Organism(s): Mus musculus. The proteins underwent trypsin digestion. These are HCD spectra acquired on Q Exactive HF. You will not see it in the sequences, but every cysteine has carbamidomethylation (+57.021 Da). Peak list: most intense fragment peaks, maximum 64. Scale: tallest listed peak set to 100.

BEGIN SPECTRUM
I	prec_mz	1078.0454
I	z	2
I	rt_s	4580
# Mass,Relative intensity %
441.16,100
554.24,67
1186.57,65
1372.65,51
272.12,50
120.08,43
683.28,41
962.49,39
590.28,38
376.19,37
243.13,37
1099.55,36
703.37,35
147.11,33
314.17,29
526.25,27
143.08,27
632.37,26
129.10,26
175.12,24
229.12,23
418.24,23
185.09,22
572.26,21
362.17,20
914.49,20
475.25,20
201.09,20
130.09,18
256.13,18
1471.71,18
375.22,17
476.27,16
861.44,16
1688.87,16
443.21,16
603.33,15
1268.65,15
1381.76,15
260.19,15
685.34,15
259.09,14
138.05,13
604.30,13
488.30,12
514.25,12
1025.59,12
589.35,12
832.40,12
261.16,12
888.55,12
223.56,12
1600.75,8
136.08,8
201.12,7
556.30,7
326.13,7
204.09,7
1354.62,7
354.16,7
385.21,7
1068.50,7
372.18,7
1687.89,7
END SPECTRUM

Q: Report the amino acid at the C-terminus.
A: Lysine [K].

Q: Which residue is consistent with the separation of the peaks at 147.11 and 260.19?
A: The match is leucine or isoleucine (L/I): gap 113.08, residue mass 113.08.

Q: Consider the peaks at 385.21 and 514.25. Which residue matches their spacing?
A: Between the peaks lies a gap of 129.04, matching glutamate (E), for which the residue mass is 129.04.

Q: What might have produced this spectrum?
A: AAELEMELNEHSLVIDTLK (very strong)

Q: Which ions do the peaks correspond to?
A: 129.10 is y1-H2O | 130.09 is y1-NH3 | 143.08 is b2 | 147.11 is y1 | 260.19 is y2 | 272.12 is b3 | 385.21 is b4 | 476.27 is y4 | 514.25 is b5 | 589.35 is y5 | 888.55 is y8 | 1025.59 is y9 | 1381.76 is y12

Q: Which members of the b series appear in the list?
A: b2, b3, b4 and b5.

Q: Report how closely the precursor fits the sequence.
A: Theoretical m/z 1078.0512; mass error -5.4 ppm.

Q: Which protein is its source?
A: Prefoldin subunit 2 (Pfdn2, O70591), residues 44 to 62.

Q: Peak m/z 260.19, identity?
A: The signal at m/z 260.19 corresponds to y2, namely the last 2 residues (LK), charge 1+.